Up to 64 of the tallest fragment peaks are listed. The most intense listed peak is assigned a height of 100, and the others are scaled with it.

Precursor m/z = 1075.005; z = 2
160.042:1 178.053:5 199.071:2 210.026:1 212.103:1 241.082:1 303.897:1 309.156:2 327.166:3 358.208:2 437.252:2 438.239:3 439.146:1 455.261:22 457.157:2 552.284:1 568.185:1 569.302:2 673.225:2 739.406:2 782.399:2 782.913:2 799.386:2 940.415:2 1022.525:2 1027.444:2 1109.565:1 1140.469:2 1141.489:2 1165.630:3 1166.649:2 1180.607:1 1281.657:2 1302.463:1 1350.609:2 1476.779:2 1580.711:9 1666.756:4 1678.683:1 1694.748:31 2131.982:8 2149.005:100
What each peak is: prec at 2149.005, b15 at 1694.748, y4 at 455.261, b14 at 1580.711, a15 at 1666.756, y10 at 1165.630, y4-NH3 at 438.239, y5 at 569.302, y4-H2O at 437.252, b10 at 1140.469, y3 at 358.208, b4 at 457.157, y13 at 1476.779, y7 at 799.386, y14(2+) at 782.399, internal NPP at 309.156, b6 at 673.225, b12 at 1350.609, b4-H2O at 439.146, b2 at 241.082, b5-H2O at 568.185, y5-NH3 at 552.284
Best candidate: (pyro)-QEESESPVDRPLTENPPNK
Match probability: 99%
Could also be: n/a
PTMs: cyclisation to pyroglutamate on the N-terminus | Cleavages seen: 10 of 18 | Protein match: SRSF protein kinase 1 (Srpk1, O70551) | Position in protein: 306-324 | Taxon: Mus musculus | Neutral mass: 2147.995 Da

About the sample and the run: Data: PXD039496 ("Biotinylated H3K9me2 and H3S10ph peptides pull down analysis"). Species: Mus musculus. The protein sample was treated with trypsin for digestion. Instrument used: Orbitrap Fusion Lumos. Peaks come from MaxQuant's processed lists, in which most multiply charged fragments are given as 1+.